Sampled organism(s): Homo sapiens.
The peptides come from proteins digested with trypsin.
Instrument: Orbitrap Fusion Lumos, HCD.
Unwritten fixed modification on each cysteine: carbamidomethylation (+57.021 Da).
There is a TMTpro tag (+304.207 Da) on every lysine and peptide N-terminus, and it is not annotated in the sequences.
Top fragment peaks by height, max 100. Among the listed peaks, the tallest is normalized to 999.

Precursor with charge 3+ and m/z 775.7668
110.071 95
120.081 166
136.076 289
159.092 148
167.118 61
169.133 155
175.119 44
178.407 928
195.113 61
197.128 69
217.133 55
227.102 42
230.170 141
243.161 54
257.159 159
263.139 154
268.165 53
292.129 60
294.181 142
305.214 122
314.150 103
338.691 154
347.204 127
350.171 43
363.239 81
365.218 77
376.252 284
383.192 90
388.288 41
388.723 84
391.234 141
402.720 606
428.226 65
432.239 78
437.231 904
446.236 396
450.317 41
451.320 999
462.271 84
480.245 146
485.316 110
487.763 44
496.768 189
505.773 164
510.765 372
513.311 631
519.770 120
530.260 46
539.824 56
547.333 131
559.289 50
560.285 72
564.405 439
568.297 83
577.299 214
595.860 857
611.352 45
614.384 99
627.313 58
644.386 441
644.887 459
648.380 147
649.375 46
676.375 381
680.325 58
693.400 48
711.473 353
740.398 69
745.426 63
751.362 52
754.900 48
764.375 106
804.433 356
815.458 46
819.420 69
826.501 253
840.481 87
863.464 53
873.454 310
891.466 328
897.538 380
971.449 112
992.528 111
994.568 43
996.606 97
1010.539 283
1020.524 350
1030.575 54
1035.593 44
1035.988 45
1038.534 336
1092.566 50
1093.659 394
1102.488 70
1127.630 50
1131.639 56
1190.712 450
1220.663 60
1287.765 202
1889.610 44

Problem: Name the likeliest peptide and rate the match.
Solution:
  AHYQSFPPPVADFIK	firm, 99%

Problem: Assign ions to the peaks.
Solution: y(1) = 451.32, y(2) = 564.41, y(3) = 711.47, y(4) = 826.50, y(5) = 897.54, y(6) = 996.61, y(7) = 1093.66, y(7)²⁺ = 547.33, y(8) = 1190.71, y(8)²⁺ = 595.86, y(9) = 1287.77, y(9)²⁺ = 644.39, b(1) = 376.25, b(2) = 513.31, b(2)²⁺ = 257.16, b(3) = 676.38, b(3)²⁺ = 338.69, b(4) = 804.43, b(4)²⁺ = 402.72, b(5) = 891.47, b(5)²⁺ = 446.24, b(6) = 1038.53, b(6)²⁺ = 519.77, b(7)²⁺ = 568.30, b(5)-H2O = 873.45, b(5)-H2O²⁺ = 437.23, b(6)-H2O = 1020.52, b(6)-H2O²⁺ = 510.77, b(7)-H2O²⁺ = 559.29, a(2) = 485.32, a(3) = 648.38, a(6) = 1010.54, internal-PP-CO = 167.12, internal-PV-CO = 169.13, internal-PP = 195.11, internal-PV = 197.13, internal-PVA = 268.17, internal-YQ = 292.13, internal-PPV = 294.18, internal-PPVA = 365.22, internal-PVAD = 383.19, internal-PPPV = 391.23, internal-PPPVA = 462.27, internal-PPVAD = 480.25, internal-PVADF = 530.26, internal-PPPVAD = 577.30, internal-PPVADF = 627.31, immonium H = 110.07, immonium F = 120.08, immonium Y = 136.08, whole tag = 305.21, y(9)²⁺ iso1 = 644.89